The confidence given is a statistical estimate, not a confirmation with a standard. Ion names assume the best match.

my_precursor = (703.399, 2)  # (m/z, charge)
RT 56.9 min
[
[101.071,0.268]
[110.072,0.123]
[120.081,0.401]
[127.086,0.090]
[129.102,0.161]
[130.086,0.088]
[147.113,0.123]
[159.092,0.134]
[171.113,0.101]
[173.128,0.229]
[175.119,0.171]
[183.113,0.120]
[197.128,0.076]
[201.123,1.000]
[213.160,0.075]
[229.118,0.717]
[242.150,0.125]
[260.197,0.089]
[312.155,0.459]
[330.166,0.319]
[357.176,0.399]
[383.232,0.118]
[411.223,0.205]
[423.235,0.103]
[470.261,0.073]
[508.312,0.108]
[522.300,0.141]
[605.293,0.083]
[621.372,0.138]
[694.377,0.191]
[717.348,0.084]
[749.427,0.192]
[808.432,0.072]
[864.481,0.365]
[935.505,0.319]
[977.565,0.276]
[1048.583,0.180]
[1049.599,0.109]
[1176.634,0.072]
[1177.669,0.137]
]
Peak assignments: 147.113 = y1 +K, 260.197 = y2 +L, 508.312 = y4 +TF, 694.377 = y6 +AD, 864.481 = y8 +GI, 977.565 = y9 +I, 229.118 = b2 +VE, 330.166 = b3 +T, 129.102 = y1-H2O, 130.086 = y1-NH3, 312.155 = b3-H2O, 411.223 = b4-H2O, 201.123 = a2, 171.113 = int(IG), 213.160 = int(VI), 242.150 = int(GIA), 357.176 = int(GIAD), 120.081 = imm. F
Proposed sequence: VETVIGIADTFLK [0.99]
PTMs: none
Molecular formula: C65H108N14O20
Theoretical neutral mass: 1404.7864 Da
Share of listed intensity explained: 63%
Backbone bonds with an ion: 8 of 12
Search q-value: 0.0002

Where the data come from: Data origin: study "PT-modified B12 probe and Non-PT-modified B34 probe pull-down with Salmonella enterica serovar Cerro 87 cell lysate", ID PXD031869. The analysed material came from Salmonella enterica subsp. enterica serovar Cerro. Pull-down of proteins from Salmonella enterica serovar Cerro 87 lysate using biotinylated DNA probes with or without phosphorothioate (PT) modification. The design compares proteins bound to the PT-modified probe (B12) with those bound to the non-PT probe (B34), which has the same sequence. Conditions of this sample: strain: Cerro 87; material: cell lysate pull-down; medium: LB; treatment: PT-modified DNA probe B12 pull-down. Proteolytic enzyme: trypsin. The mass spectrometer was Q Exactive.